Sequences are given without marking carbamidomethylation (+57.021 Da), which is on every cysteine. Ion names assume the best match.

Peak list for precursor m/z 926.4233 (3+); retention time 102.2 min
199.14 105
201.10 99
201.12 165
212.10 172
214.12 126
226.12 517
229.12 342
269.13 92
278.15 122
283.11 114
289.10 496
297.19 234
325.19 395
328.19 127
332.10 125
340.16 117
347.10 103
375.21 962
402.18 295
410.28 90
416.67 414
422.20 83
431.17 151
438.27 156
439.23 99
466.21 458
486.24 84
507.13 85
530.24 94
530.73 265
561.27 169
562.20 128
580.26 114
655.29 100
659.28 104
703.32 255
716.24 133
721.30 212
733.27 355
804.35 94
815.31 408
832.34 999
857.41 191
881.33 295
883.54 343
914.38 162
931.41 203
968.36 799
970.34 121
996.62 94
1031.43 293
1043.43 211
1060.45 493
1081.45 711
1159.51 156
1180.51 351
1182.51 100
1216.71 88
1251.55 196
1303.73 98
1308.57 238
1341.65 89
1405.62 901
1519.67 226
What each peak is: y2 (278.15), y3 (375.21), y5 (561.27), y6 (721.30), y7 (881.33), y8 (968.36), y9 (1081.45), y10 (1180.51), y11 (1251.55), y12 (1308.57), y13 (1405.62), y13^2+ (703.32), y14 (1519.67), b2 (289.10), b3 (402.18), b4 (562.20), b6 (733.27), b7 (832.34), b8 (931.41), b9 (1060.45), b6-NH3 (716.24), b7-NH3 (815.31), b8-NH3 (914.38), b9-NH3 (1043.43), a7 (804.35), internal-VV (199.14), internal-LS (201.12), internal-NP (212.10), internal-NV (214.12), internal-PGA (226.12), internal-VE (229.12), internal-NPG (269.13), internal-PGAV (325.19), internal-VVE (328.19), internal-CGN (332.10), internal-NPGA (340.16), internal-CGE (347.10), internal-CGNV (431.17), internal-PGAVL (438.27), internal-CCGE (507.13)
Candidate sequences:
1) CQICGNVVEVVNPGAVLSCCGEPMK (99%)
PTMs: only the fixed ones
Elemental formula: C113H189N33O38S5
Calculated mass: 2776.2475 Da
Precursor mass error: +0.2 ppm
Share of listed intensity explained: 76%
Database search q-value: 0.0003
Observed mass: 2776.248 Da

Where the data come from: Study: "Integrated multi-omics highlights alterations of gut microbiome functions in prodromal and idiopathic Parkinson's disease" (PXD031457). Sample conditions: organism: human gut metagenome; material: feces. The sample was digested using trypsin. These spectra were measured on Q Exactive HF.